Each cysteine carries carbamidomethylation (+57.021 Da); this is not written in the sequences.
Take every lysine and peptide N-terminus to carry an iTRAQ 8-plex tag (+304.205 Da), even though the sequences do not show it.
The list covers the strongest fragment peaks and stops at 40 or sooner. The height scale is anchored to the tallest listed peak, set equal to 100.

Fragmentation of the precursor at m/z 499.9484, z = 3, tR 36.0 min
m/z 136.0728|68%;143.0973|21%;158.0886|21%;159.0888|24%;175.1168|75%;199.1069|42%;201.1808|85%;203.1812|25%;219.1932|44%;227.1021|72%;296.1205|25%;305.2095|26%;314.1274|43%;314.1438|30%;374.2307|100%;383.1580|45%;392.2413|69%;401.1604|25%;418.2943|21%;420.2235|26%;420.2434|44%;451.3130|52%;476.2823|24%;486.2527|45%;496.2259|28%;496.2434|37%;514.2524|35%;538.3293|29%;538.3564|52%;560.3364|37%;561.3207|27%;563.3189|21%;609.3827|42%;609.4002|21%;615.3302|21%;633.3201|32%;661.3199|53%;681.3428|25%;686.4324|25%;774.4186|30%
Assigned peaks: 175.1168 (y1+ +R), 561.3207 (y4+ +VWT), 392.2413 (b1+ +S), 560.3364 (b3+ +PA), 136.0728 (Imm-Y), 159.0888 (Imm-W)
Sequence: SPAYTLVWTR (prob. 0.90)
Cleavages seen: 4 of 9 | From protein: Heparan sulfate proteoglycan 2 (HSPG2, A0ABI8AJX6) | Location: 1816-1825 | Taxon: Felis catus | Residues whose order the peaks leave open: P2-A3, Y4-L6, V7-T9

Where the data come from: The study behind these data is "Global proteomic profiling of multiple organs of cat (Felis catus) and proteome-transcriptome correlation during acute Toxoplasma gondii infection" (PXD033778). The analysed material came from Felis catus. Sample details: time: 7 days post-infection. The proteins had been digested by trypsin. Which instrument? TripleTOF 5600.